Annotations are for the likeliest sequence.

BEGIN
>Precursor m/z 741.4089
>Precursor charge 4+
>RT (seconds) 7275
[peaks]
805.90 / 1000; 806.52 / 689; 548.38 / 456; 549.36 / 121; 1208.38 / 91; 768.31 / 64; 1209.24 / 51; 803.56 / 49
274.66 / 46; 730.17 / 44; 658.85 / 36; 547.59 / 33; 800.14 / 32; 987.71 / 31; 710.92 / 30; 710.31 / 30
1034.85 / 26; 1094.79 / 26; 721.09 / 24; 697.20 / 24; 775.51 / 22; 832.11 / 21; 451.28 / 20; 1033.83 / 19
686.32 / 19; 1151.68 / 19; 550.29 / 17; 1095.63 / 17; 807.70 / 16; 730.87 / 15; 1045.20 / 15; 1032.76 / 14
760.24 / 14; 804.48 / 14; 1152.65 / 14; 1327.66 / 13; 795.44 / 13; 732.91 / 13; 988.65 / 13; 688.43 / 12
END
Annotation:
451.28,y_1 +K[+304.2071]
548.38,y_2 +P
274.66,y_2^2
775.51,y_4 +NL
686.32,b_3 +[+304.2071]-FSM[+15.9949]
710.31,b_7^2
803.56,b_9^2 +GE
987.71,b_13^2
1094.79,b_15^2 +DV
1208.38,b_17^2 +NL
549.36,y_2+i
ID: [+304.2071]-FSM[+15.9949]PGFK[+304.2071]GEGPDVDVNLPK[+304.2071]
Confidence in the match: 0.99
Competing matches: none in contention
Chemical formula: C116[13C]21H215N25[15N]6O38S
Calculated mass: 2961.6092 Da
Intensity explained: 28%
Protein's organism: Homo sapiens
Precursor neutral mass: 2961.606 Da
Residues whose order the peaks leave open: F1-M3, P4-K7, G8-E9, G10-V13, D14-V15, N16-L17

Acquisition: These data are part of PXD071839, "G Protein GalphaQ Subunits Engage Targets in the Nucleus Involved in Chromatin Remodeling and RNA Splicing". The sample originates from Homo sapiens. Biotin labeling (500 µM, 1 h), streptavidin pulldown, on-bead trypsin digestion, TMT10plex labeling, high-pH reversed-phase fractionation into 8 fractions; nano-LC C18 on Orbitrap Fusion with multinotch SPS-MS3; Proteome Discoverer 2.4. Sample conditions: strain: HEK293A; material: cells; extract: streptavidin pulldown of biotinylated proteins; multiplexed conditions: Galphaq(Q209L)-TurboID, Galphaq(wild type)-TurboID, TurboID-CaaX control. Digestion: trypsin. Recorded with CID fragmentation (instrument: Orbitrap Fusion). Fragment m/z values are accurate only to about 0.5.